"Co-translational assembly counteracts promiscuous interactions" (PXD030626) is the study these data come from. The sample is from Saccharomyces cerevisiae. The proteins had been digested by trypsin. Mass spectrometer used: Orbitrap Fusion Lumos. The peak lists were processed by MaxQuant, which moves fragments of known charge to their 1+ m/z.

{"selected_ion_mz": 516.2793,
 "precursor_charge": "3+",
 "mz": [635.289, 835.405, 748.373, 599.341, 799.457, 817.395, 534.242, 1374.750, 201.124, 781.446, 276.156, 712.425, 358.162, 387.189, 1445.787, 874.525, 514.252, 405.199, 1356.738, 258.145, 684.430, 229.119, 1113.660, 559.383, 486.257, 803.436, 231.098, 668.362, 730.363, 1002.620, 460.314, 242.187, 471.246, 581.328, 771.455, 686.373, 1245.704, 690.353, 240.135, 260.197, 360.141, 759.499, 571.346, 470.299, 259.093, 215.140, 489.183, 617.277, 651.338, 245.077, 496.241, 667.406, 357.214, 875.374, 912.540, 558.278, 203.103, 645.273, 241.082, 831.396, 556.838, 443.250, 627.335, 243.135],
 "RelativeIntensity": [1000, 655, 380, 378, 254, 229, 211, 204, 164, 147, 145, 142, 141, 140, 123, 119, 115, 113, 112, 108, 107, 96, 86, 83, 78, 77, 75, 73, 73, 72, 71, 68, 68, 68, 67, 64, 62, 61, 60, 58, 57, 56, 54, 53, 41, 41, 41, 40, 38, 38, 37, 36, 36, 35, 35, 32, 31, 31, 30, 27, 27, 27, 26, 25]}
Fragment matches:
276.156 y2
405.199 y3
203.103 y3(2+)
534.242 y4
635.289 y5
748.373 y6
835.405 y7
242.187 b2
470.299 b4
599.341 b5
712.425 b6
799.457 b7
912.540 b8
258.145 y2-H2O
387.189 y3-H2O
617.277 y5-H2O
730.363 y6-H2O
817.395 y7-H2O
581.328 b5-H2O
781.446 b7-H2O
627.335 b11-H2O(2+)
571.346 a5
684.430 a6
201.124 int. IS
215.140 int. LT
229.119 int. LD
231.098 int. TE
241.082 int. EE-H2O
243.135 int. EI
245.077 int. DE
259.093 int. EE
357.214 int. KLD
358.162 int. LDE
360.141 int. TEE
443.250 int. EISL
471.246 int. LDEI
486.257 int. KLDE
489.183 int. TEEE
Peptide matches:
- LKLDEISLTEEEK 0.99
Modified residues: none | Molecular formula: C67H115N15O26 | Theoretical neutral mass: 1545.8138 Da | Precursor error: +1.5 ppm | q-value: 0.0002 | Protein: CTP synthase 1 (URA7, P28274) | Residues: 268-280 | Taxon: Saccharomyces cerevisiae | Residues the ladder does not order: L1-K2, L3-D4, E12-K13